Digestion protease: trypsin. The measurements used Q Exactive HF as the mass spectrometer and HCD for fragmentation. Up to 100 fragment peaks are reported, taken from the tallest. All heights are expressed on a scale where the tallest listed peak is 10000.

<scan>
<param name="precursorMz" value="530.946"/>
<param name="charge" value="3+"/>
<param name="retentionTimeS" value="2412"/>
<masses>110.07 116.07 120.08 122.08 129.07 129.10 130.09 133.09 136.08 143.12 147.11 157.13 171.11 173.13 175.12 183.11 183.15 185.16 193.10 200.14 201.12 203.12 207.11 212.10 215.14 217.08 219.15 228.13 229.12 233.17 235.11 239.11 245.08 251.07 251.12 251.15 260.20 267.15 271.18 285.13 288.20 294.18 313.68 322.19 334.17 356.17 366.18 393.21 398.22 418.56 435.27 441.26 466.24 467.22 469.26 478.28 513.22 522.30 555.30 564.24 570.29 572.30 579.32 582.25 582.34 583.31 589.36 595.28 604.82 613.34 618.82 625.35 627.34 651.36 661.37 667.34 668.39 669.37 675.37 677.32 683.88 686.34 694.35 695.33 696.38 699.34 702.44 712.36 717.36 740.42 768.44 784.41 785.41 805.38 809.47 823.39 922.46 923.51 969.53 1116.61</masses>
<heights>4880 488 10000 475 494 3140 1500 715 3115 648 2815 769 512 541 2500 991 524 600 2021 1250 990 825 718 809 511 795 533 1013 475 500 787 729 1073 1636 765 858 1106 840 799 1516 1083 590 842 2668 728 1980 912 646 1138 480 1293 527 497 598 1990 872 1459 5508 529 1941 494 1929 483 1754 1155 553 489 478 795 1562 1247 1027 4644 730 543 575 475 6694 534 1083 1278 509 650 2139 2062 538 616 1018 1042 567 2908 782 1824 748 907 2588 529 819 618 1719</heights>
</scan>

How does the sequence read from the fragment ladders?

Precursor m/z = 530.946, charge = 3+, neutral mass = 1589.816 Da.

Beginning at water plus a proton (19.018), read the y ions from the C-terminus:
y1 175.12: +156.10 = R
y2 288.20: +113.08 = L/I
y3 435.27: +147.07 = F
y4 522.30: +87.03 = S
y5 669.37: +147.07 = F
y6 768.44: +99.07 = V
What is left from the last y ion to MH+: 822.38 = an unresolved gap

b series, read from the N-terminus, beginning at a proton (1.007):
b2 229.12: +228.11 = a gap, perhaps D + L/I, or E + V, or M + P
b3 366.18: +137.06 = H
b4 467.22: +101.04 = T
b5 582.25: +115.03 = D
b6 695.33: +113.08 = L/I
b7 823.39: +128.06 = Q
b8 922.46: +99.07 = V

The steps fix [228.11]HTDLQVFSFLR, where a mass stands for residues that they leave open. Read L as L or I.

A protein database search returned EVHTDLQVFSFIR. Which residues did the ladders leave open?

Gap 228.11 -> EV (228.111)
Calculated mass 1589.820 Da; observed 1589.816 Da.

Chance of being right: 0.99
Ion assignments:
110.07: imm H
120.08: imm F
175.12: y1
201.12: a2
229.12: b2
271.18: y2-17
288.20: y2
334.17: internal-VFS
366.18: b3
435.27: y3
467.22: b4
522.30: y4
564.24: b5-18
582.25: b5
604.82: y10-17^2+
651.36: y5-18
667.34: a6
669.37: y5
677.32: b6-18
695.33: b6
768.44: y6
805.38: b7-18
823.39: b7
922.46: b8